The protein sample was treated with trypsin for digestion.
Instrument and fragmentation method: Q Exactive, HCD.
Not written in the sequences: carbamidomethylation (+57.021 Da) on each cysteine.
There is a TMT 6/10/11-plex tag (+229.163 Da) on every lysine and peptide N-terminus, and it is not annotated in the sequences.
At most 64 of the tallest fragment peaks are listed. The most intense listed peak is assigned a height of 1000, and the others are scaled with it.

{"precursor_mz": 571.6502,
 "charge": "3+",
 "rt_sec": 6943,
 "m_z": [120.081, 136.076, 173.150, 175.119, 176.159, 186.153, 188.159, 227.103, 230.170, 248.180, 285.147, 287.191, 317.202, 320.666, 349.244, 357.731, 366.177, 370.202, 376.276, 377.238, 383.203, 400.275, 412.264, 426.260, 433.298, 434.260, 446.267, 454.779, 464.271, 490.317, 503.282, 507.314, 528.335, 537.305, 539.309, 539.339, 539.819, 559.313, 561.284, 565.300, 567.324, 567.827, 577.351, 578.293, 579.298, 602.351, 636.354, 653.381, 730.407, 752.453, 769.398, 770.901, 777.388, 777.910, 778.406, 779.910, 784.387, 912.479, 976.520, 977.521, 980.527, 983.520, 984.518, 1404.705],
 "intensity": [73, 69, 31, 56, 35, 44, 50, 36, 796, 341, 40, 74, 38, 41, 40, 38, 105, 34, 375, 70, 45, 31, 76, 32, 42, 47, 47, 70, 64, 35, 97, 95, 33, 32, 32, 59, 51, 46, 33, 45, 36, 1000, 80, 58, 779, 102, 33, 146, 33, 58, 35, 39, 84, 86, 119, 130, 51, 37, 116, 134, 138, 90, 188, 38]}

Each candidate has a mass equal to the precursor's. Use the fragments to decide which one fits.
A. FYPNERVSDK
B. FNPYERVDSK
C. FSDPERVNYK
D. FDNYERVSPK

(C)
Matched b and y ion counts: 2 for A, 2 for B, 9 for C and 2 for D.

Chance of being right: 99%
Peak labels: 120.081 immonium F, 136.076 immonium Y, 227.103 int. PE, 230.170 tag ion, 349.244 a1+, 376.276 y1+, 377.238 b1+, 383.203 int. PER, 454.779 y5++, 464.271 b2+, 539.339 y2+, 559.313 y7-NH3++, 561.284 b3-H2O+, 567.827 y7++, 579.298 b3+, 636.354 y3-NH3+, 653.381 y3+, 752.453 y4+